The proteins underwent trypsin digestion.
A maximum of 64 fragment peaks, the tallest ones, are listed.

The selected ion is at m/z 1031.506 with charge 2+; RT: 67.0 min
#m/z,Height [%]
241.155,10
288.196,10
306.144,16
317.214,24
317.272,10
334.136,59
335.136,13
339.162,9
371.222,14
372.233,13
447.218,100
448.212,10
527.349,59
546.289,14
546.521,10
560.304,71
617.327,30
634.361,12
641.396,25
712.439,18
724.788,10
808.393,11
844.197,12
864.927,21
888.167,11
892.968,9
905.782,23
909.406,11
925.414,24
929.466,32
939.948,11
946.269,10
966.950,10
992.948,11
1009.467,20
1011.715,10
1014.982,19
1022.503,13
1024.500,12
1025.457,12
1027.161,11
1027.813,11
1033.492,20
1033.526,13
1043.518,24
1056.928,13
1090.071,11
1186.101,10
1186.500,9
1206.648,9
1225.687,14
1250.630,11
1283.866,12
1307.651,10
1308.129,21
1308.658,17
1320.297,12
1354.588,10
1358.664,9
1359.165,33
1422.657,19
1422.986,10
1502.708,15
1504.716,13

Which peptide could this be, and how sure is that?
[Carbamidomethyl]-FELLGC[Carbamidomethyl]ELNGC[Carbamidomethyl]ANPLGLK (0.90)

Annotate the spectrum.
a2 306.144
y3 317.214
b2 334.136
b3 447.218
y5 527.349
b4 560.304
b5 617.327
y6 641.396
y7 712.439
y15(2+) 808.393
y16(2+) 864.927
y17(2+) 929.466
parent-H2O(2+) 1022.503
y10 1043.518
y14 1502.708

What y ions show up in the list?
y3, y5, y6, y7, y10, y14, y15, y16 and y17.

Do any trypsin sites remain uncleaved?
Zero.

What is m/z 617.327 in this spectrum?
The ion b5 accounts for m/z 617.327: the first 5 residues (FELLG), charge 1+.

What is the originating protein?
Lactadherin (MFGE8, Q08431), residues 220 to 237.